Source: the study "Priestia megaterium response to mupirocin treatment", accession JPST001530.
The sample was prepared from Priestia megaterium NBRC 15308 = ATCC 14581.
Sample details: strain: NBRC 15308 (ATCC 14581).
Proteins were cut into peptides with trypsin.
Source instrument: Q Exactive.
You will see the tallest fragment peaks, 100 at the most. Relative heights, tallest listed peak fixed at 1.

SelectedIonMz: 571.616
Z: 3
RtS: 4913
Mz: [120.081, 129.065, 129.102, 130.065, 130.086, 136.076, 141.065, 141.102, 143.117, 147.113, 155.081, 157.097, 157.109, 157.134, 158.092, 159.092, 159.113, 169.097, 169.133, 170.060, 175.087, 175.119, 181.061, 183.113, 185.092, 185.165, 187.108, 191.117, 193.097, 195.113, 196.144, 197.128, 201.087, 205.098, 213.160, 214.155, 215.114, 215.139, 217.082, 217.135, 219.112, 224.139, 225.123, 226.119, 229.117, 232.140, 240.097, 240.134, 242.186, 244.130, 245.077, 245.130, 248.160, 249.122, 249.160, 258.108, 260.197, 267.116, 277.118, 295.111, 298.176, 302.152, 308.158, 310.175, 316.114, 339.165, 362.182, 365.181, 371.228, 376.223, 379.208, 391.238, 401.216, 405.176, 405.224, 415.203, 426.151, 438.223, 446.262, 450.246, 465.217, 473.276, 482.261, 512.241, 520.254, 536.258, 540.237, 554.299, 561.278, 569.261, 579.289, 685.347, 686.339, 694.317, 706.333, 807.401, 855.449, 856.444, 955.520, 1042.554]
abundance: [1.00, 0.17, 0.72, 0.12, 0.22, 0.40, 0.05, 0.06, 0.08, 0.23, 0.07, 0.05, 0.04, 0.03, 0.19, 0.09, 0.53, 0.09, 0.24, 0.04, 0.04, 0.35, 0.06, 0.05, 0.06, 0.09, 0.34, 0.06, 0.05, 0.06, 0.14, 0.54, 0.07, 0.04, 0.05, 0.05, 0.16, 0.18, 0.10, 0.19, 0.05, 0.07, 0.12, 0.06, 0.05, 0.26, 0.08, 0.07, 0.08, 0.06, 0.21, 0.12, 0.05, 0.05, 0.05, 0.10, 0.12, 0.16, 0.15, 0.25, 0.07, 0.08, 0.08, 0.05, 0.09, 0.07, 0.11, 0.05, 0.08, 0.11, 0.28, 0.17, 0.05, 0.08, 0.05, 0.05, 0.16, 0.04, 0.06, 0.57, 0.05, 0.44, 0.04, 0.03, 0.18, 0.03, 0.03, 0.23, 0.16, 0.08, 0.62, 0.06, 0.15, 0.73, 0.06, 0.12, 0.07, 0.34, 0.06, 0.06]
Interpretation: IKEMFEQIDEAFGR (0.99)
Theoretical neutral mass: 1711.8240 Da | Backbone bonds with an ion: 9 of 13 | Taxon: Priestia megaterium | Precursor neutral mass: 1711.826 Da
Peak identities: 120.081: Imm-F, 694.317: y6, 579.289: y5, 450.246: y4, 175.119: y1, 379.208: y3, 232.140: y2, 158.092: y1-NH3, 561.278: y5-H2O, 215.114: y2-NH3, 807.401: y7, 362.182: y3-NH3, 316.114: internal DEA, 242.186: b2, 405.176: internal FEQ, 371.228: b3, 157.109: y1-H2O